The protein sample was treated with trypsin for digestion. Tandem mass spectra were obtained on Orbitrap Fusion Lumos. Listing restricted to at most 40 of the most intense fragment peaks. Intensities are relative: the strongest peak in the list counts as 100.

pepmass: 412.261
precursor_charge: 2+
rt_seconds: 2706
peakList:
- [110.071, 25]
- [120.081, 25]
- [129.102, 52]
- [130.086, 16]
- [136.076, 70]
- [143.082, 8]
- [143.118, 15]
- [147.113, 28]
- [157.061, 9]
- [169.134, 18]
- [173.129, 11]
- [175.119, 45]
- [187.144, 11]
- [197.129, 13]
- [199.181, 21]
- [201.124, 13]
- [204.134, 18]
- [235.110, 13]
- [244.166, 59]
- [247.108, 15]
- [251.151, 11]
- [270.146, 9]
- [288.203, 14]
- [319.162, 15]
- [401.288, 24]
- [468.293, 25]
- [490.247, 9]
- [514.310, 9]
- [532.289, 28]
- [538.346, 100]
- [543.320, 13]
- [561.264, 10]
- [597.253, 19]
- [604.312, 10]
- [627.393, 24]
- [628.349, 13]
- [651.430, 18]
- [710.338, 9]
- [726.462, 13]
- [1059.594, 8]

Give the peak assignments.
ion	m/z
y1	175.119
y2	288.203
y3	401.288
y4	538.346
y5	651.430
H immonium	110.071

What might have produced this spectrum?
ATIHILR
Chance of being right: 99%
Alternative assignments: none

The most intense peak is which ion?
The peak at m/z 538.346 is y4: the last 4 residues (HILR), charge 1+.

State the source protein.
Uncharacterized protein (g.26504, A0A1B6G775, Cuerna arida), residues 706 to 712.